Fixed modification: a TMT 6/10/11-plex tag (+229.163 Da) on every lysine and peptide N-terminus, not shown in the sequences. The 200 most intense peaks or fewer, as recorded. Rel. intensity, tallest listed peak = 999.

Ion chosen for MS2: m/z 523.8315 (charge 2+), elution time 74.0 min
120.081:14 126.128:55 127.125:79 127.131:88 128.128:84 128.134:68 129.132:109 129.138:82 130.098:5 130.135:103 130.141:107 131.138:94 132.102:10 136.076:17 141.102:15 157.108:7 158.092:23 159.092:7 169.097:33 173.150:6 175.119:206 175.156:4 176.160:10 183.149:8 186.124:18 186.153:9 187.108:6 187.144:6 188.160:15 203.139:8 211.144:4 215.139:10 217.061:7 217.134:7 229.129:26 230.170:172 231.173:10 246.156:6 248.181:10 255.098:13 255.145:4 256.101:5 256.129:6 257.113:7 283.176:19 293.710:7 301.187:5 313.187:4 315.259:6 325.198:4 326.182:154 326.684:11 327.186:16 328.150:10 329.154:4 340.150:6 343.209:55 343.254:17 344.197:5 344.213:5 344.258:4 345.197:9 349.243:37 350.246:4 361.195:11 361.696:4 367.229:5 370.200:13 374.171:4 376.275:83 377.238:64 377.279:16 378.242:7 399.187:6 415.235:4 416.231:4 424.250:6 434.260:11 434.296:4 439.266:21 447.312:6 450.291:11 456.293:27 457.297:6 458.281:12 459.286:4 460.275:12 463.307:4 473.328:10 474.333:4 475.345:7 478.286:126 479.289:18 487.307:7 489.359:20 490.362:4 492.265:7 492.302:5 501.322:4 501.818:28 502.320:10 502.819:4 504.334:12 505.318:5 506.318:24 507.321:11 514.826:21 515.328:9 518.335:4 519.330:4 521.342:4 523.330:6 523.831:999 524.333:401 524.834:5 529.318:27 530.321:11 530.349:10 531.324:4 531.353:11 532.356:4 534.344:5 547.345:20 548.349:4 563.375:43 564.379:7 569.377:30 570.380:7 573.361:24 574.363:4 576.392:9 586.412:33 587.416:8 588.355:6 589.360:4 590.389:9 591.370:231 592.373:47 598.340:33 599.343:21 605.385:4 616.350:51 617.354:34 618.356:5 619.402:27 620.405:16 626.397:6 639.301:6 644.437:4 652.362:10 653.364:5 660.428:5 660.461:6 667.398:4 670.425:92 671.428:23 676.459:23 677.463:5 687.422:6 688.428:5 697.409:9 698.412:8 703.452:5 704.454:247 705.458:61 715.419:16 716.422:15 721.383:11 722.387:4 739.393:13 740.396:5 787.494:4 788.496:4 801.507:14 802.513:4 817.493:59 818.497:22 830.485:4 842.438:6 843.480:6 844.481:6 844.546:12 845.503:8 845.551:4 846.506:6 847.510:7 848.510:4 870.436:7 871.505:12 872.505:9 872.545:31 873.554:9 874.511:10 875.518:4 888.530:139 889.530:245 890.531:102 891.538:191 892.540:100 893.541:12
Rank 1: FTILPAR
Match probability: 0.99
Molecular formula: C47[13C]4H84N11[15N]O11; Theoretical neutral mass: 1045.6487 Da
Fragment ions: 120.081 -> imm(F) | 126.128 -> reporter | 127.125 -> reporter | 127.131 -> reporter | 128.128 -> reporter | 128.134 -> reporter | 129.132 -> reporter | 129.138 -> reporter | 130.135 -> reporter | 130.141 -> reporter | 131.138 -> reporter | 141.102 -> int PA-CO | 157.108 -> y1-H2O+ | 158.092 -> y1-NH3+ | 169.097 -> int PA | 175.119 -> y1+ | 183.149 -> int LP-CO | 187.144 -> int TI-CO | 211.144 -> int LP | 215.139 -> int TI | 229.129 -> y2-NH3+ | 230.170 -> tag ion | 231.173 -> tag ion 13C | 246.156 -> y2+ | 325.198 -> y3-H2O+ | 326.182 -> y3-NH3+ | 327.186 -> y3-NH3+ 13C | 343.209 -> y3+ | 344.213 -> y3+ 13C | 349.243 -> a1+ | 350.246 -> a1+ 13C | 377.238 -> b1+ | 378.242 -> b1+ 13C | 439.266 -> y4-NH3+ | 450.291 -> a2+ | 456.293 -> y4+ | 457.297 -> y4+ 13C | 460.275 -> b2-H2O+ | 478.286 -> b2+ | 479.289 -> b2+ 13C | 514.826 -> precursor-H2O++ | 515.328 -> precursor-H2O++ 13C | 523.831 -> precursor++ | 524.333 -> precursor++ 13C | 524.834 -> precursor++ 13C2 | 563.375 -> a3+ | 564.379 -> a3+ 13C | 569.377 -> y5+ | 570.380 -> y5+ 13C | 573.361 -> b3-H2O+ | 574.363 -> b3-H2O+ 13C | 591.370 -> b3+ | 592.373 -> b3+ 13C | 670.425 -> y6+ | 671.428 -> y6+ 13C | 676.459 -> a4+ | 677.463 -> a4+ 13C | 704.454 -> b4+ | 705.458 -> b4+ 13C | 801.507 -> b5+ | 802.513 -> b5+ 13C | 844.546 -> a6+ | 845.551 -> a6+ 13C | 872.545 -> b6+ | 873.554 -> b6+ 13C

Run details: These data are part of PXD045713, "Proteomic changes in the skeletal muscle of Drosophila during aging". The sample material stems from Drosophila melanogaster. Enzyme: trypsin. Tandem mass spectra were obtained on Orbitrap Fusion by means of HCD fragmentation.